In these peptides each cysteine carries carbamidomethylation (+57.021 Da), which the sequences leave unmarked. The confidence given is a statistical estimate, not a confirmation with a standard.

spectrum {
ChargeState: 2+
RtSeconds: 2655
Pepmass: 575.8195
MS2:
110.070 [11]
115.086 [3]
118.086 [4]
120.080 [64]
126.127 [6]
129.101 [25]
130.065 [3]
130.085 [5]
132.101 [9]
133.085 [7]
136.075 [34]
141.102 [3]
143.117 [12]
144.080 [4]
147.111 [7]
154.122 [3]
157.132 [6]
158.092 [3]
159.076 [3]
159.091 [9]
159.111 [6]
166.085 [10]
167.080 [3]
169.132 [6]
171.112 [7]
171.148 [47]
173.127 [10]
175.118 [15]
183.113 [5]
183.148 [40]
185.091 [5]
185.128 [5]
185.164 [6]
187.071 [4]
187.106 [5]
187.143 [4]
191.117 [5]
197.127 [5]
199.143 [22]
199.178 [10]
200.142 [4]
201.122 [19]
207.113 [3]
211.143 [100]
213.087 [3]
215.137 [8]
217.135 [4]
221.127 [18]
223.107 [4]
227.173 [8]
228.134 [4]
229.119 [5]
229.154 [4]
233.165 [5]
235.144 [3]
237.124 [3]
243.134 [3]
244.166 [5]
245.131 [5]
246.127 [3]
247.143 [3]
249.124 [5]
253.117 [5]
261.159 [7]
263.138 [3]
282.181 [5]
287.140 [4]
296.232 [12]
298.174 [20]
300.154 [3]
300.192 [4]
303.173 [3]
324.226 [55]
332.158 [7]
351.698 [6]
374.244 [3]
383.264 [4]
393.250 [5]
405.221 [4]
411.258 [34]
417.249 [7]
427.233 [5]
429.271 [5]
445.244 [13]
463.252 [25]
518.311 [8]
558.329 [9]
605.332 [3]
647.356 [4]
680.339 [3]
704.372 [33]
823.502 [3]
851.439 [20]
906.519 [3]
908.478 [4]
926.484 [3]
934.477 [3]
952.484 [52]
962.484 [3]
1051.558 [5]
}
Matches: {"VVTFGELMVR": "95%"}
Modified residues: none | Chemical formula: C52H87N13O14S | Calculated monoisotopic mass: 1149.6216 Da | Precursor error: +2.5 ppm | Intensity explained: 28% | Cleavages seen: 8 of 9 | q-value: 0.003 | Residues whose order the peaks leave open: M8-V9
Fragment ions:
120.08  imm(F)
158.09  y(1)-NH3
171.15  a(2)
175.12  y(1)
199.14  b(2)
282.18  b(3)-H2O
300.15  int(GEL)
300.19  b(3)
405.22  y(3)
518.31  y(4)
647.36  y(5)
704.37  y(6)
851.44  y(7)
934.48  y(8)-H2O
952.48  y(8)
1051.56  y(9)

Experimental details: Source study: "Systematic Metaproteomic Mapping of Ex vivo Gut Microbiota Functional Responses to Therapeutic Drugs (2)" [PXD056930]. Sample conditions: organism: human gut metagenome; material: feces (ex vivo cultured gut microbiota). Digested with trypsin. Fragmentation was carried out by HCD, with Orbitrap Exploris 480 as the instrument.